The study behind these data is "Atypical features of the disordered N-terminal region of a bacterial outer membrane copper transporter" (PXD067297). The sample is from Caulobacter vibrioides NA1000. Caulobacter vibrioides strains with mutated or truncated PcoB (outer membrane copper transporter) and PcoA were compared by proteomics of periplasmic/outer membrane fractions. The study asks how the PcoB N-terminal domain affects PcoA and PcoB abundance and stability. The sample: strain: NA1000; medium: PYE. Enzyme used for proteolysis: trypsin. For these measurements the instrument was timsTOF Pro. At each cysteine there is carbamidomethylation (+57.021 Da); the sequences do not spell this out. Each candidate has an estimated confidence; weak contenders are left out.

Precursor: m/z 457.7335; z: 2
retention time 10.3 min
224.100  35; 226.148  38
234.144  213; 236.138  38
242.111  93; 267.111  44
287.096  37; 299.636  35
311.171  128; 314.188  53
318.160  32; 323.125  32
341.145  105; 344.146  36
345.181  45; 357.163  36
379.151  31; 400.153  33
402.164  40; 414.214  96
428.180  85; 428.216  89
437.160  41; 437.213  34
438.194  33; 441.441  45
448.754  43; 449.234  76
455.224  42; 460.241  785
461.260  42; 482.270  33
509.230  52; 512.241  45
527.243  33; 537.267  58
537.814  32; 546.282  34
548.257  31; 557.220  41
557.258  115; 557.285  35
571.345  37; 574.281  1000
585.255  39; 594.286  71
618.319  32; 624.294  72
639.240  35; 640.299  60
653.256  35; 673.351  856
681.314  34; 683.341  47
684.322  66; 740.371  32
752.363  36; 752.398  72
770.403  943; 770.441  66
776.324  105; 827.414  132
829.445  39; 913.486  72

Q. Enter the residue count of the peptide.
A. 9 residues in total.

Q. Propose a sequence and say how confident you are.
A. SGPVNPESK
Reliability: almost certain

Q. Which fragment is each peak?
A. b3-H2O at 224.100; y2 at 234.144; b3 at 242.111; internal-PVN at 311.171; internal-NPE at 341.145; y3-H2O at 345.181; y8++ at 414.214; b5-H2O at 437.213; b5-NH3 at 438.194; b5 at 455.224; y4 at 460.241; internal-PVNPE at 537.267; y5-NH3 at 557.258; y5 at 574.281; internal-PVNPES at 624.294; y6 at 673.351; b7 at 681.314; y7-H2O at 752.398; y7 at 770.403; y8 at 827.414

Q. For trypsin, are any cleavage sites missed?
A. Missed cleavages: none.